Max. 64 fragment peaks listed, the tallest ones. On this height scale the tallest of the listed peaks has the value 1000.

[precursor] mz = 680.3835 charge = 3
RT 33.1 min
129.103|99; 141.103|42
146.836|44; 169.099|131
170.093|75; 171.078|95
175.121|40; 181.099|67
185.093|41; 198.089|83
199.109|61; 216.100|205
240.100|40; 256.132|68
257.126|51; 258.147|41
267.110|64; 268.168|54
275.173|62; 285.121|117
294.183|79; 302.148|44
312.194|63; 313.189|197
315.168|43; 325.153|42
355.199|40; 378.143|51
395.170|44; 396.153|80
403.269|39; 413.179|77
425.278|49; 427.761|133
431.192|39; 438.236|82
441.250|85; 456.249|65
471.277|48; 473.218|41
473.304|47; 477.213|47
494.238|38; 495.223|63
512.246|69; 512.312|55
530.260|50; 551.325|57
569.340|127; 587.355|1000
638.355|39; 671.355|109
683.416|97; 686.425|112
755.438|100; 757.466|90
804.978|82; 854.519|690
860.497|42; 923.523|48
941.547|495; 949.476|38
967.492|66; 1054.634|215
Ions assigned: y2 275.173; y3 403.269; y5 587.355; y5++ 294.183; y6 686.425; y7 757.466; y8 854.519; y8++ 427.761; y9 941.547; y9++ 471.277; y10 1054.634; y13++ 683.416; y15++ 755.438; y16++ 804.978; b3 216.100; b5 431.192; b6 530.260; y1-H2O 129.103; y2-NH3 258.147; y5-H2O 569.340; y17-NH3++ 860.497; b3-H2O 198.089; b4-H2O 285.121; b5-H2O 413.179; b6-H2O 512.246; b11-H2O 967.492; int(PA-CO) 141.103; int(PA) 169.099; int(PT-H2O) 181.099; int(SP) 185.093; int(PT) 199.109; int(SPA) 256.132; int(PAV) 268.168; int(PTL) 312.194; int(PSK) 313.189; int(SQV) 315.168; int(SPAV) 355.199; int(PTLL) 425.278; int(PSKQ) 441.250; int(PTLLS) 512.312
Suggested sequence: GGTSQVGSPTLLSPAVPSKQK 99%
Calculated mass: 2038.1059 Da
Precursor error: +11.2 ppm
Intensity explained: 80%

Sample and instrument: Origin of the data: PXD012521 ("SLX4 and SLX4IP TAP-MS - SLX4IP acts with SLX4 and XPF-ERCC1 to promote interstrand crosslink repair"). Material from Homo sapiens was analysed. Conditions of this sample: strain: HEK293T; material: cells; treatment: untreated; extract: tandem affinity purification (streptavidin and S-protein beads). Cleaved with trypsin. Acquired on Q Exactive with HCD.